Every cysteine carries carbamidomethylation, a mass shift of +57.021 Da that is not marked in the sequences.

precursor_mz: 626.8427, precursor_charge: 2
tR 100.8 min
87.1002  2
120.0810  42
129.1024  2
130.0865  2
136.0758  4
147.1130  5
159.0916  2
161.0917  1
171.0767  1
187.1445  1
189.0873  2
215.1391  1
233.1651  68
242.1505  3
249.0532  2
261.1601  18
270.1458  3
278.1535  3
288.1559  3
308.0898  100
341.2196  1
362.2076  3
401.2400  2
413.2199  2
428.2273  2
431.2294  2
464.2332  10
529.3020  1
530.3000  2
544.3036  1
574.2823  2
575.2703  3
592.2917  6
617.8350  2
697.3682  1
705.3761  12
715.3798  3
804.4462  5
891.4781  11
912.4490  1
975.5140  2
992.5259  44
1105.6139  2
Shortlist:
- FITSVLQWMK (99%)
Mods: none
Chemical formula: C60H93N13O14S
Calculated mass: 1251.6686 Da
Precursor mass error: +1.8 ppm
Intensity explained: 70%
Cleavages seen: 9 of 9
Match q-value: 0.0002
Stretches of unproven order: none
Ions assigned:
imm. F: 120.08
y1-H2O: 129.10
y1-NH3: 130.09
y1: 147.11
imm. W: 159.09
int. TS-CO: 161.09
int. TS-H2O: 171.08
int. IT-CO: 187.14
int. TS: 189.09
int. IT: 215.14
a2: 233.17
int. LQ: 242.15
b2: 261.16
int. TSV-H2O: 270.15
y2: 278.15
int. TSV: 288.16
int. VLQ: 341.22
b3: 362.21
int. ITSV: 401.24
int. LQW: 428.23
b4-H2O: 431.23
y3: 464.23
b5-H2O: 530.30
y9-H2O 2+: 544.30
y4-H2O: 574.28
y4-NH3: 575.27
y4: 592.29
prec-H2O 2+: 617.84
y5: 705.38
y6: 804.45
y7: 891.48
y8: 992.53
y9: 1105.61

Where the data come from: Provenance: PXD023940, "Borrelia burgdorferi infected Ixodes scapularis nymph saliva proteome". The sample: organism: Ixodes scapularis; material: saliva. Protein cleavage by trypsin. Instrument of acquisition: Q Exactive.